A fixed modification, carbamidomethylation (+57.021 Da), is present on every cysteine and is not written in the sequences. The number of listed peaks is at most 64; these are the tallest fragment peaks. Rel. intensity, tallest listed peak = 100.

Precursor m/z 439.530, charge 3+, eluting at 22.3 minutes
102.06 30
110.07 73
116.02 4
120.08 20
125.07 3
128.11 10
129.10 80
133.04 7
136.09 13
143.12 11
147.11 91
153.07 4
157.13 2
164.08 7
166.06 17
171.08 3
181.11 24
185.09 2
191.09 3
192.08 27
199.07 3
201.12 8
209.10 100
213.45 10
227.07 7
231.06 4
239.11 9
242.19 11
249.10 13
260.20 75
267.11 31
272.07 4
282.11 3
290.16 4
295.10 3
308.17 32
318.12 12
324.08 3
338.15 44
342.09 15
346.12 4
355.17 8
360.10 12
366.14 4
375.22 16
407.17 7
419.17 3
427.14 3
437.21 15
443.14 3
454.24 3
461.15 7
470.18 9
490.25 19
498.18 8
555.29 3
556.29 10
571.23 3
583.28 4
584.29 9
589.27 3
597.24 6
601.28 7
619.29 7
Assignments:
102.06  imm. E
110.07  imm. H
129.10  y1-18
133.04  imm. C(cam)
143.12  a2
147.11  y1
242.19  y2-18
260.20  y2
290.16  b3-18
308.17  b3
338.15  internal AHE
342.09  internal EDD-18
346.12  internal TED
360.10  internal EDD
375.22  y3
427.14  internal HEC
437.21  b4
461.15  internal TEDD
490.25  y4
498.18  internal AHEC
597.24  b5
601.28  y5-18
619.29  y5
Proposed peptides:
- VAHECTEDDLK	0.99
PTMs: only the fixed ones | Elemental formula: C53H85N15O22S | Explained intensity: 58% | Bonds covered: 8 of 10 | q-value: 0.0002 | Organism: Saccharomyces cerevisiae | Stretches of unproven order: V1-H3

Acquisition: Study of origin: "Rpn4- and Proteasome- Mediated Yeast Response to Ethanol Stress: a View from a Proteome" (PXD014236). Sampled organism(s): Saccharomyces cerevisiae. Digestion protease: trypsin. The mass spectrometer was Q Exactive HF.